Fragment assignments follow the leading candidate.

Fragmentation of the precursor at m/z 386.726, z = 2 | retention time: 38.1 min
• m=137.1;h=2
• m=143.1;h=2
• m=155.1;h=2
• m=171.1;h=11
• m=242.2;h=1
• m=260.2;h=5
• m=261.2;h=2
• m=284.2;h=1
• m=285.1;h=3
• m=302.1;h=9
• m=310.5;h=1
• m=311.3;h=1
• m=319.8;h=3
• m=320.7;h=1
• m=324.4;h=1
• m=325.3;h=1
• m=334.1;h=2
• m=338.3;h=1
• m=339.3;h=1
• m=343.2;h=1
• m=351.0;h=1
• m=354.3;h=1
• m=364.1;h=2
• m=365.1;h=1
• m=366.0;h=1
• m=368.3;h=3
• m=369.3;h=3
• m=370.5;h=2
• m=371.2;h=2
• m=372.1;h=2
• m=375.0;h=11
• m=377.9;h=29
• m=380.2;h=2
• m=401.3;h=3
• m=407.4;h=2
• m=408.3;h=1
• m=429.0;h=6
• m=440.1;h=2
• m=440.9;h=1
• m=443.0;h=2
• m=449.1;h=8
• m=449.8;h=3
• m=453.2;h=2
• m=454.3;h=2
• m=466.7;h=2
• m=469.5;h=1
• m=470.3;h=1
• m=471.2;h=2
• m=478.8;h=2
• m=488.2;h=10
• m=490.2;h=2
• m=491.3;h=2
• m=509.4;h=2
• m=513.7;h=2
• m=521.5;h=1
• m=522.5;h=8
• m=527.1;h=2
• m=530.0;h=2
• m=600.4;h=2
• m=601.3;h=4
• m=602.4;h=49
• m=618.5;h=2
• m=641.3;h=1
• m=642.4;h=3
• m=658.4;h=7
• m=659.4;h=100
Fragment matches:
mz,ion
155.1,y1
302.1,y2
401.3,y3
488.2,y4
602.4,y5
659.4,y6
171.1,b2
372.1,b4
137.1,y1-H2O
642.4,y6-NH3
601.3,b6-NH3
143.1,a2
377.9,parent-H2O++
Top hit: IGNSVFK[Label:13C(6)15N(2)] (0.99)
Mods: a heavy SILAC label on K7 | Formula: C29[13C]6H57N7[15N]2O10 | Intensity explained: 64% | Bonds covered: 6 of 6 | Source protein: Uncharacterized protein (NWMN_0948, A0A0H3KFN5) | Measured neutral mass: 771.437 Da | Residues the ladder does not order: none

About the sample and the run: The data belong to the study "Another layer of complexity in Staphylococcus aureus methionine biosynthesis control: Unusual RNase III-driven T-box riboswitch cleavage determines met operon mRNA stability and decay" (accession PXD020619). Sample organism: Staphylococcus aureus subsp. aureus str. Newman. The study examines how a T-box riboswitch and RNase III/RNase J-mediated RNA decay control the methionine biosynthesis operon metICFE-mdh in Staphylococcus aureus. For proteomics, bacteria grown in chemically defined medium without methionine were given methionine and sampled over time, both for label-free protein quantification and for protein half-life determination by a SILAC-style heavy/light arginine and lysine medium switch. The peptides come from proteins digested with trypsin. Peptides were fragmented with CID. Fragment masses are of low resolution, good to about 0.5 m/z.